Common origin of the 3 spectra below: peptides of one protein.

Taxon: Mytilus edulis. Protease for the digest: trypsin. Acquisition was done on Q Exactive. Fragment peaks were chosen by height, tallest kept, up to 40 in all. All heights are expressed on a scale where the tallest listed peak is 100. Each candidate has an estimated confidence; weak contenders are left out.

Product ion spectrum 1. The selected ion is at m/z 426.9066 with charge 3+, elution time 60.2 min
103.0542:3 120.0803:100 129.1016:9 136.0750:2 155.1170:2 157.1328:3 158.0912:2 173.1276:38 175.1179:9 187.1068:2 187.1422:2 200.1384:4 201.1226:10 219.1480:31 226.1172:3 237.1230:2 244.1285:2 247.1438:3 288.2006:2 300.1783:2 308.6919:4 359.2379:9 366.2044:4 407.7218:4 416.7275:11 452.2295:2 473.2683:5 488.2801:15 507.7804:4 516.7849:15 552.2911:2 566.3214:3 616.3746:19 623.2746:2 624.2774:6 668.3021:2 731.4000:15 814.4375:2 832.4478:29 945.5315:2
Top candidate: FVSLTDKEALR
Match probability: 99%
Peak assignments: 120.0803 imm. F | 173.1276 int SL-CO | 219.1480 a2+ | 832.4478 y7+ | 616.3746 y5+ | 516.7849 y9++ | 488.2801 y4+ | 731.4000 y6+ | 416.7275 y7++ | 201.1226 int SL | 175.1179 y1+ | 359.2379 y3+ | 473.2683 y8++ | 507.7804 y9-H2O++ | 308.6919 y5++ | 366.2044 y6++ | 407.7218 y7-H2O++ | 566.3214 y10++ | 247.1438 b2+ | 945.5315 y8+ | 288.2006 y2+ | 158.0912 y1-NH3+ | 300.1783 y5-NH3++ | 814.4375 y7-H2O+ | 187.1068 int VS | 244.1285 int DK

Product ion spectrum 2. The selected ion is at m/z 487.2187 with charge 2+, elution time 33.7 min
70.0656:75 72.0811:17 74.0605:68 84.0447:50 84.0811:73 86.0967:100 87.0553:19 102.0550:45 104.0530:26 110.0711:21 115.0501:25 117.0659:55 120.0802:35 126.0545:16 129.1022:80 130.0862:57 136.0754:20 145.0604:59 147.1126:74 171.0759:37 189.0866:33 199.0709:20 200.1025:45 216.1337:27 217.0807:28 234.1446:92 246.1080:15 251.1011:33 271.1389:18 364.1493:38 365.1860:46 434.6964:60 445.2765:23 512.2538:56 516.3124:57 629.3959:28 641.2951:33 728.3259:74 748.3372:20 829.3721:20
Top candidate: SGTSEFMSK
Match probability: 99%
Peak assignments: 234.1446 y2+ | 129.1022 y1-H2O+ | 728.3259 y6+ | 147.1126 y1+ | 84.0811 imm. K-NH3 | 74.0605 imm. T | 434.6964 y8-H2O++ | 145.0604 b2+ | 130.0862 y1-NH3+ | 512.2538 y4+ | 117.0659 a2+ | 84.0447 imm. E-H2O | 365.1860 y3+ | 102.0550 imm. E | 364.1493 int SEF | 171.0759 int TS-H2O | 120.0802 imm. F | 189.0866 int TS | 641.2951 y5+ | 217.0807 int SE | 216.1337 y2-H2O+ | 104.0530 imm. M | 199.0709 int SE-H2O | 829.3721 y7+ | 246.1080 b3+

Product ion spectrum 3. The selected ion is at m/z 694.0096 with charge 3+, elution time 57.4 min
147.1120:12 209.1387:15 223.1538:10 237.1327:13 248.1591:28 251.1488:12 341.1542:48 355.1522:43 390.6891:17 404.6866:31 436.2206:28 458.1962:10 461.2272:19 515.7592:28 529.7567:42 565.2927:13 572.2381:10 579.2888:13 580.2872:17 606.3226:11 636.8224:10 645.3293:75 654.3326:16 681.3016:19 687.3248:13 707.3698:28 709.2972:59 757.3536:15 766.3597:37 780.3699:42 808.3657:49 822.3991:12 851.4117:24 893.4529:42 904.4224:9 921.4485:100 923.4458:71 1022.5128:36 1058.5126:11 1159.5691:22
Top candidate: ADRDNHVLHVTDTGIGMTK
Match probability: 99%
Peak assignments: 921.4485 b8+ | 923.4458 y9+ | 709.2972 b6+ | 808.3657 b7+ | 355.1522 b6++ | 780.3699 a7+ | 893.4529 a8+ | 529.7567 b9++ | 766.3597 b14++ | 1022.5128 y10+ | 404.6866 b7++ | 248.1591 y2+ | 707.3698 y7+ | 436.2206 y4+ | 851.4117 b16++ | 1159.5691 y11+ | 681.3016 a6+ | 461.2272 b8++ | 580.2872 y11++ | 209.1387 int HV-CO | 757.3536 b14-H2O++ | 237.1327 int HV | 579.2888 b10++ | 687.3248 b12++ | 822.3991 y8+ | 251.1488 int LH | 147.1120 y1+ | 1058.5126 b9+ | 606.3226 y6+ | 223.1538 int LH-CO | 572.2381 b5+ | 458.1962 b4+ | 904.4224 b8-NH3+

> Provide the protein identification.
HSP90B (MEDL_30204, A0A8S3S5L7).

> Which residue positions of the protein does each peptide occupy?
FVSLTDKEALR (119-129), ADRDNHVLHVTDTGIGMTK (140-158), SGTSEFMSK (171-179).

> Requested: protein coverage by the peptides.
covered=39; length=312 residues; coverage=12%